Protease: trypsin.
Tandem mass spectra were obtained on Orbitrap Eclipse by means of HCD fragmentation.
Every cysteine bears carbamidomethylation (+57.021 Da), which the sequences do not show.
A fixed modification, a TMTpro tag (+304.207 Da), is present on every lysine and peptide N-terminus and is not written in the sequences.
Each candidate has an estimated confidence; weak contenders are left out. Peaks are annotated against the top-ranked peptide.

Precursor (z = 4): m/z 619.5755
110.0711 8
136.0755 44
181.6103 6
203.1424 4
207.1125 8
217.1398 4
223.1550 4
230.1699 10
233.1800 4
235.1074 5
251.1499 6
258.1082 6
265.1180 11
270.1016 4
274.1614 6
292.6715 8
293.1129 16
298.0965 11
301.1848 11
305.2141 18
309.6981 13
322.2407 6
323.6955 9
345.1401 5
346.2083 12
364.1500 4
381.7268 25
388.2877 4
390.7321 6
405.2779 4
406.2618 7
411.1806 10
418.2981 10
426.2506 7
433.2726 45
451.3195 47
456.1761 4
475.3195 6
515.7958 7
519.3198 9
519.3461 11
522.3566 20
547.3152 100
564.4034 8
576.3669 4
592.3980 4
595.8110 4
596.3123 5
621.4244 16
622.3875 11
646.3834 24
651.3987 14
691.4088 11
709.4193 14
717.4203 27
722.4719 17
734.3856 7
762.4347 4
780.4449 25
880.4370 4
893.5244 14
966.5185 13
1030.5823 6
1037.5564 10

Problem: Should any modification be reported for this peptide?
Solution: Negative.

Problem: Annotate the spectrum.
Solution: y1 = 451.3195, y2 = 522.3566, y3 = 651.3987, y4 = 780.4449, y5 = 893.5244, y6 = 1030.5823, y6^2+ = 515.7958, y7^2+ = 595.8110, b1 = 433.2726, b2 = 547.3152, b3 = 646.3834, b4 = 717.4203, y4-18 = 762.4347, a1 = 405.2779, a2 = 519.3198, internal-AY-28 = 207.1125, internal-HL-28 = 223.1550, internal-AY = 235.1074, internal-HL = 251.1499, internal-YE-28 = 265.1180, internal-CH-28 = 270.1016, internal-YE = 293.1129, internal-CH = 298.0965, internal-AYE = 364.1500, internal-LCH = 411.1806, internal-YEY = 456.1761, H immonium = 110.0711, Y immonium = 136.0755, whole tag = 305.2141, y7^2+ 13C = 596.3123

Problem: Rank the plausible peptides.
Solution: QNVAYEYLCHLEEAK - 99%

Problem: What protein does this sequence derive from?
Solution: Ras GTPase-activating-like protein IQGAP1 (IQGAP1, P46940), residues 37 to 51.

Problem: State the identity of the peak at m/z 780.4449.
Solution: The ion y4 gives the peak at m/z 780.4449; it corresponds to the last 4 residues (EEAK), charge 1+.

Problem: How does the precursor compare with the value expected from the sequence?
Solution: The calculated m/z is 619.5763, so the error is -1.3 ppm.

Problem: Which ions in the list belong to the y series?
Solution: y1, y2, y3, y4, y5, y6 and y7.